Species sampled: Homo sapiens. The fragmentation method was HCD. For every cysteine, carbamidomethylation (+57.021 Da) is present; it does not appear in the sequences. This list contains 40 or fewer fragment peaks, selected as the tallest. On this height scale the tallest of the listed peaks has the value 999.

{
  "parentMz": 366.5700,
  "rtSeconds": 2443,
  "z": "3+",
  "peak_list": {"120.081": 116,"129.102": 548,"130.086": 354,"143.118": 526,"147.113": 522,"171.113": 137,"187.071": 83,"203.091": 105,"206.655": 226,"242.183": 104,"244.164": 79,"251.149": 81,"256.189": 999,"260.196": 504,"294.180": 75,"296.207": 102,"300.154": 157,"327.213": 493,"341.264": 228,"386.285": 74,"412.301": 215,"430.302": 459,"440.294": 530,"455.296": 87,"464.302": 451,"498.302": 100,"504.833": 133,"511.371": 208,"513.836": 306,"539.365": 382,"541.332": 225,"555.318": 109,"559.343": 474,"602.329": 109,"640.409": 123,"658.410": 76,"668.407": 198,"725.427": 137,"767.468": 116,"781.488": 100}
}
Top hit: [+42.0106]-KRIVEGILK
Assignment confidence: fairly high
Intensity explained: 70%
Cleavages seen: 8 of 8
Protein's organism: Homo sapiens
Annotated peaks: 147.113 is y1 +K, 260.196 is y2 +L, 430.302 is y4 +GI, 559.343 is y5 +E, 658.410 is y6 +V, 464.302 is y8 2+ +RI, 171.113 is b1 +[+42.0106]-K, 327.213 is b2 +R, 440.294 is b3 +I, 539.365 is b4 +V, 668.407 is b5 +E, 725.427 is b6 +G, 129.102 is y1-H2O, 130.086 is y1-NH3, 541.332 is y5-H2O, 455.296 is y8-H2O 2+, 143.118 is a1, 412.301 is a3, 511.371 is a4, 640.409 is a5, 187.071 is EG internal, 300.154 is EGI internal, 498.302 is RIVE internal